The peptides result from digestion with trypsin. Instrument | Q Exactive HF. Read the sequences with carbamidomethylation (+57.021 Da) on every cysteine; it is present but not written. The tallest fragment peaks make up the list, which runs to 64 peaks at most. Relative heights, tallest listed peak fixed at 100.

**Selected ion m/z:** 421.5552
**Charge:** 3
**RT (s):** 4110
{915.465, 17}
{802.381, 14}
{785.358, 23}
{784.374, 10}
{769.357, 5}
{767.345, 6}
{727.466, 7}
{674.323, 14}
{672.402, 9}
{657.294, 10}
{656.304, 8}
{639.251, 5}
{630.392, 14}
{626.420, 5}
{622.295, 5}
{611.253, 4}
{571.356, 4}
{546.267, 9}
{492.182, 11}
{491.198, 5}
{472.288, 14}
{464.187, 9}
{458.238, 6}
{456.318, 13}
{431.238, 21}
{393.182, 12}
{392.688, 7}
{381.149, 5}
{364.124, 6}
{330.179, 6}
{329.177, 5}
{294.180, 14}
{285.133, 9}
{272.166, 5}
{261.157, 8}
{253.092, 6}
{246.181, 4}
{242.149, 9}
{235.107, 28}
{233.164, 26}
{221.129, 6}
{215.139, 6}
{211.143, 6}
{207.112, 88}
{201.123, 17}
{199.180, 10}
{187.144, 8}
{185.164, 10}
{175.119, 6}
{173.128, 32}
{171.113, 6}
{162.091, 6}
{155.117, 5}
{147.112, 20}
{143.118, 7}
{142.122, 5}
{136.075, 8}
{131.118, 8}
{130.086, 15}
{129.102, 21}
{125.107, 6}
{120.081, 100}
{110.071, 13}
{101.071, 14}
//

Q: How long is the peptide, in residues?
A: It has 10 residues.

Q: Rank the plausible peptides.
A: LSFLQQDHFK (very strong)

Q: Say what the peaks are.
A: imm(F) at 120.081, SF-CO internal at 207.112, a2 at 173.128, SF internal at 235.107, FL-CO internal at 233.164, y6-NH3 at 785.358, y1-H2O at 129.102, y3 at 431.238, y1 at 147.112, b2 at 201.123, y7 at 915.465, y1-NH3 at 130.086, y2 at 294.180, y6 at 802.381, y5 at 674.323, imm(Q) at 101.071, imm(H) at 110.071, y6-NH3(2+) at 393.182, y6-H2O at 784.374, y5-NH3 at 657.294, y4 at 546.267, HF internal at 285.133, LQ internal at 242.149, FL internal at 261.157, y6-H2O(2+) at 392.688, b3-H2O at 330.179, DH internal at 253.092, y7(2+) at 458.238, QDH internal at 381.149